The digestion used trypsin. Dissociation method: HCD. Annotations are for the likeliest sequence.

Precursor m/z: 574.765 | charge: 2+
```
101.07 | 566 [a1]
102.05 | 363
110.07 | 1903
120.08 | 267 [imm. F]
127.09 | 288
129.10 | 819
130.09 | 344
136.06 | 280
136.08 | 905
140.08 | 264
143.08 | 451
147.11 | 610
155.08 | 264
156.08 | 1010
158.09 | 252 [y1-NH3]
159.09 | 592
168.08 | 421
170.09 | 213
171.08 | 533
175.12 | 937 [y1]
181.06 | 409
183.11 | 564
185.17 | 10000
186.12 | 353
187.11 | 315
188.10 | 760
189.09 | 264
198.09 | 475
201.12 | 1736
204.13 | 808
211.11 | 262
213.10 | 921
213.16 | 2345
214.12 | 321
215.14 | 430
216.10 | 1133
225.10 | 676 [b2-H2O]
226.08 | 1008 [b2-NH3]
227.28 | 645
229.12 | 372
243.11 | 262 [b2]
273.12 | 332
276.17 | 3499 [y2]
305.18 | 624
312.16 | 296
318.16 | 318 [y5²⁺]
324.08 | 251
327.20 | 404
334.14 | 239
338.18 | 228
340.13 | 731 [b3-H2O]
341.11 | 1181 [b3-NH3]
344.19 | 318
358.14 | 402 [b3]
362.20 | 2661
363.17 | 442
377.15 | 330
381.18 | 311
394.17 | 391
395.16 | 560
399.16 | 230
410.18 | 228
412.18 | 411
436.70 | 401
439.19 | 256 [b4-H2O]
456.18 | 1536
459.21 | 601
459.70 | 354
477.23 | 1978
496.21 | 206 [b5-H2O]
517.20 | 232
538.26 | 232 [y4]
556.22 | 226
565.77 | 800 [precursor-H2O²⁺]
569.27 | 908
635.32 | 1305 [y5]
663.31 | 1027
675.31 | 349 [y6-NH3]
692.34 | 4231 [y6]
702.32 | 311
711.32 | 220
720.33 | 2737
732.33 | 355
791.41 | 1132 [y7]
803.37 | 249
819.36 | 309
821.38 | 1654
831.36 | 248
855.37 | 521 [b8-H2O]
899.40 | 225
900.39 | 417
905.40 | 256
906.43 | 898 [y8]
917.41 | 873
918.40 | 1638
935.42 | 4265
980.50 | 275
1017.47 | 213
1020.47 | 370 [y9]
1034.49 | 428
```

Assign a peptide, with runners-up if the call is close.
* QNDVGPFDTR - fairly confident, 90%